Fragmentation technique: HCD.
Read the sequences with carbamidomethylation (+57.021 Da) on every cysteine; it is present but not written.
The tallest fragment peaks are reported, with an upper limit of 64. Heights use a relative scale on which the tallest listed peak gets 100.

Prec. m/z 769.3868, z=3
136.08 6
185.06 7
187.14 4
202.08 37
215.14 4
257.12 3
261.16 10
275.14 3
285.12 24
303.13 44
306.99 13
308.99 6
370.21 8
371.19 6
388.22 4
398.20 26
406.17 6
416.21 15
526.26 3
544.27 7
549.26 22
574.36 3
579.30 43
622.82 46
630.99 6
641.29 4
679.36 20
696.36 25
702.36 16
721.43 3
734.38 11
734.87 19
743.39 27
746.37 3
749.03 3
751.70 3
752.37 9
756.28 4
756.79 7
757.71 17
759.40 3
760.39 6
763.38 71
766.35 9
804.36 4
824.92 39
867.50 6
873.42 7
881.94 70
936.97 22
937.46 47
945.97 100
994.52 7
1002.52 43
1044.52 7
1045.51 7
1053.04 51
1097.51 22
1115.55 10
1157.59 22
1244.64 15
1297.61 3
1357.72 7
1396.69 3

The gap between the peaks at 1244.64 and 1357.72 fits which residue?
The two peaks differ by 113.08; this matches leucine or isoleucine (L/I), residue mass 113.08.

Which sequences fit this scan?
SNTLQNYQLSPSDHFSLINK
Est. probability: 0.99

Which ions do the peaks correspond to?
261.16 y2+, 574.36 y5+, 721.43 y6+, 1157.59 y10+, 579.30 y10++, 1244.64 y11+, 622.82 y11++, 1357.72 y12+, 679.36 y12++, 743.39 y13++, 824.92 y14++, 881.94 y15++, 945.97 y16++, 1002.52 y17++, 1053.04 y18++, 702.36 y18+++, 202.08 b2+, 303.13 b3+, 416.21 b4+, 544.27 b5+, 734.87 y13-NH3++, 936.97 y16-H2O++, 937.46 y16-NH3++, 185.06 b2-NH3+, 285.12 b3-H2O+, 398.20 b4-H2O+, 526.26 b5-H2O+, 641.29 b6-NH3+, 804.36 b7-NH3+, 1044.52 b9-H2O+, 275.14 a3+, 388.22 a4+, 763.38 precursor-H2O+++, 187.14 internal TL-CO, 215.14 internal TL, 406.17 internal QNY, 136.08 Imm-Y